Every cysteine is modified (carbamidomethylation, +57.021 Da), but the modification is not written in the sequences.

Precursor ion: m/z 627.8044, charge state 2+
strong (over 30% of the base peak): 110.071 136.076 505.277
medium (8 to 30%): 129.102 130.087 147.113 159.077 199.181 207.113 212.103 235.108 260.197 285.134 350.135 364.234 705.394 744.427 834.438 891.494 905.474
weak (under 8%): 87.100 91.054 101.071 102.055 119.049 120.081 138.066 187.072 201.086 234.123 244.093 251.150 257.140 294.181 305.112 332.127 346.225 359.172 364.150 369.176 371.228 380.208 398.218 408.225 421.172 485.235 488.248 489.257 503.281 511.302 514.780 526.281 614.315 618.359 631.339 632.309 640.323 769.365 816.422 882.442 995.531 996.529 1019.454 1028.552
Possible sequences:
1) DAYAESIPNFK: 99%
Calculated monoisotopic mass: 1253.5928 Da | Explained intensity: 61% | Cleavages seen: 9 of 10 | Precursor neutral mass: 1253.594 Da | Stretches of unproven order: D1-A2
Fragment matches: 102.055 imm(E) | 120.081 imm(F) | 129.102 y1-H2O | 130.087 y1-NH3 | 136.076 imm(Y) | 147.113 y1 | 159.077 a2 | 187.072 b2 | 201.086 int AE | 207.113 int AY-CO | 212.103 int PN | 235.108 int AY | 294.181 y2 | 332.127 b3-H2O | 350.135 b3 | 359.172 int PNF | 364.150 int YAE | 408.225 y3 | 421.172 b4 | 488.248 y4-NH3 | 505.277 y4 | 618.359 y5 | 705.394 y6 | 816.422 y7-H2O | 834.438 y7 | 905.474 y8
Further peaks fit a co-eluting peptide: LIHFLQNELK [z=2] - 260.197 y2 | 364.234 b3 | 503.281 y4 | 511.302 b4 | 631.339 y5 | 744.427 y6 | 891.494 y7 | 995.531 b8 | 1028.552 y8

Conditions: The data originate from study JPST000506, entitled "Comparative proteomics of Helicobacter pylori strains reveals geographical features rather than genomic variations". Conditions of this sample: organism: Helicobacter pylori. Enzyme used for proteolysis: trypsin.